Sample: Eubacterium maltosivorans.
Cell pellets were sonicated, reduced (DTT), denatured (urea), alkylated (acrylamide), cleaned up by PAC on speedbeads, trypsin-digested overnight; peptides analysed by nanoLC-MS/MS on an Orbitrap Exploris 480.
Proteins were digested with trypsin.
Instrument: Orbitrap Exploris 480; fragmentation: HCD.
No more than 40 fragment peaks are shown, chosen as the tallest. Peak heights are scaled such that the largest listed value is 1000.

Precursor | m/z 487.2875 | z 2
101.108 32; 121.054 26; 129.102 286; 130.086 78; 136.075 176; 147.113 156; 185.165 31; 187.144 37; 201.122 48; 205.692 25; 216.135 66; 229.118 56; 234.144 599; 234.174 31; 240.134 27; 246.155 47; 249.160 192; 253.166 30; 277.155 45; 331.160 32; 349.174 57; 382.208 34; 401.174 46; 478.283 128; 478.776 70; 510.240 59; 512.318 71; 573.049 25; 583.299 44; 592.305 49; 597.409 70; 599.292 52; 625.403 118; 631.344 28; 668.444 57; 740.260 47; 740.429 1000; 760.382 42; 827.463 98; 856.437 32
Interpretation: IRELIDSK - 85% / LRELLDSK - 10%
The sequence fits with Ile and with Leu.
Mods: none; Calculated mass: 972.5604 Da; Intensity explained: 73%; Bond coverage: 4 of 7; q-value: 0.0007
Fragment annotation for the first candidate:
* 147.113 = y1
* 234.144 = y2
* 349.174 = y3
* 512.318 = b4
* 625.403 = b5
* 740.429 = b6
* 827.463 = b7
* 129.102 = y1-18
* 130.086 = y1-17
* 216.135 = y2-18
* 331.160 = y3-18
* 253.166 = b2-17
* 382.208 = b3-17
* 597.409 = a5
* 478.283 = p-18(2+)
* 478.776 = p-17(2+)
* 201.122 = ID-28 internal
* 229.118 = ID internal
* 101.108 = K immonium